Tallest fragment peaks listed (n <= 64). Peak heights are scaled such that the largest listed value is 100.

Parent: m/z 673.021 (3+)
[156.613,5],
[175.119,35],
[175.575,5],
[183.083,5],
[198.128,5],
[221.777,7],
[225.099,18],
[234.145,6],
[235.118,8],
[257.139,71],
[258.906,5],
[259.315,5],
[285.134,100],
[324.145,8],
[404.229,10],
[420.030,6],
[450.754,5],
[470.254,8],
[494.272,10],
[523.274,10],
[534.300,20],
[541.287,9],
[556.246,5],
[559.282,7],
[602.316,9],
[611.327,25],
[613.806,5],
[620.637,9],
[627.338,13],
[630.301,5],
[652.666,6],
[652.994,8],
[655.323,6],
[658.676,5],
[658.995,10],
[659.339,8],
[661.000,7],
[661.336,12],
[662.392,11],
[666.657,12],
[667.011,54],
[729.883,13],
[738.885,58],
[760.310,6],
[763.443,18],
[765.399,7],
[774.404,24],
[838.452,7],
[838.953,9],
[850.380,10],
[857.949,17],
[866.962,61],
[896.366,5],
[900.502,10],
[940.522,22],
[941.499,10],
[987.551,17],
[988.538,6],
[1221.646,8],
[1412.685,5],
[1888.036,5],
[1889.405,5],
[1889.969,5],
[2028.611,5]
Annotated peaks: b2 285.134, a2 257.139, y16(2+) 866.962, y13(2+) 738.885, p-H2O(3+) 667.011, y1 175.119, y10(2+) 611.327, y14(2+) 774.404, y4 534.300, HS internal 225.099, y6 763.443, y16-H2O(2+) 857.949, y13-H2O(2+) 729.883, y17(3+) 627.338, y5 662.392, FGKA internal 404.229, y8(2+) 494.272, y7 900.502, b5-H2O 523.274, y15(2+) iso1 838.953, b5 541.287, y10-H2O(2+) 602.316, b3-H2O 324.145, y10 1221.646, PH internal 235.118, b4 470.254, y15(2+) 838.452, b11(2+) 559.282, y14-H2O(2+) 765.399, y7(2+) 450.754
Sequences that fit: {"HFGKAPGTPHSHTKPYVR": "99%"}
Modified residues: none
Cleavages seen: 12 of 17
Protein's organism: Homo sapiens
Observed mass: 2016.041 Da
Order not fixed by the main ion series: P6-T8, P9-H10, P15-V17

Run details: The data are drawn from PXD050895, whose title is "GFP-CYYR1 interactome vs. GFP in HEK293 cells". The sample comes from Homo sapiens. The study asks which proteins interact with the previously uncharacterised protein CYYR1. HEK293 cells were transfected with GFP-CYYR1 or GFP alone, and lysates were purified on GFP-Trap resin and compared by label-free quantitative proteomics, with five biological replicates per condition. GFP-Trap pull-down from transfected HEK293 lysates, on-bead trypsin/LysC digestion, C18 StageTip desalting; nanoLC (50 cm C18, 91 min gradient) on Q Exactive HF-X, data-dependent top-20 HCD, label-free quantification. Recorded for this sample: strain: HEK293; material: cell lysate; extract: GFP-Trap affinity pull-down. Enzyme: trypsin. Which instrument and fragmentation? Q Exactive HF-X and HCD.